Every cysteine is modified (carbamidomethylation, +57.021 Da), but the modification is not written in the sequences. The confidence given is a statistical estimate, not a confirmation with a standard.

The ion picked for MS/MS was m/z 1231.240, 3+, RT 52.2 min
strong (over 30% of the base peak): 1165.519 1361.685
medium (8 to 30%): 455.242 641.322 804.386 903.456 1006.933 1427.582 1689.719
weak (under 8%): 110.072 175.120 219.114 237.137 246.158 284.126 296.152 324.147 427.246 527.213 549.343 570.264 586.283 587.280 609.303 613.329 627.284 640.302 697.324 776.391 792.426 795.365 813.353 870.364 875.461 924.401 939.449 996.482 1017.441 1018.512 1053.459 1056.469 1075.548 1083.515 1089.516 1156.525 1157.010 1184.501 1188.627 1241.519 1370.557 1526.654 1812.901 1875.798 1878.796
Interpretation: [Acetyl]-HKFDLMYAKWAFVHWYVGEGMEEGEFSEAR (very strong)
Modifications: acetylation on the N-terminus
Molecular formula: C172H235N41O47S2
Backbone bonds with an ion: 17 of 29
Protein match: Tubulin alpha-3E chain (TUBA3E, Q6PEY2)
Residues: 393-422
Taxon: Homo sapiens
Neutral mass: 3690.698 Da
Order taken from the database: H1-F3, L5-W10, A11-F12, G24-E25, F26-E28
Fragment ions:
immonium H	110.072
y1+	175.120
int. AF	219.114
int. VH	237.137
y2+	246.158
y5-H2O++	296.152
int. HW	324.147
a3+	427.246
b3+	455.242
b4+	570.264
int. VHWY	586.283
y5+	609.303
y7+	795.365
y17++	1006.933
y9+	1053.459
y18++	1056.469
y20-H2O++	1156.525
y20-NH3++	1157.010
y20++	1165.519
y10+	1184.501
y11+	1241.519
y12+	1370.557
y13+	1427.582
y14+	1526.654
y15+	1689.719
y16+	1875.798

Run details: Species of origin: Homo sapiens. Method used for fragmentation: HCD.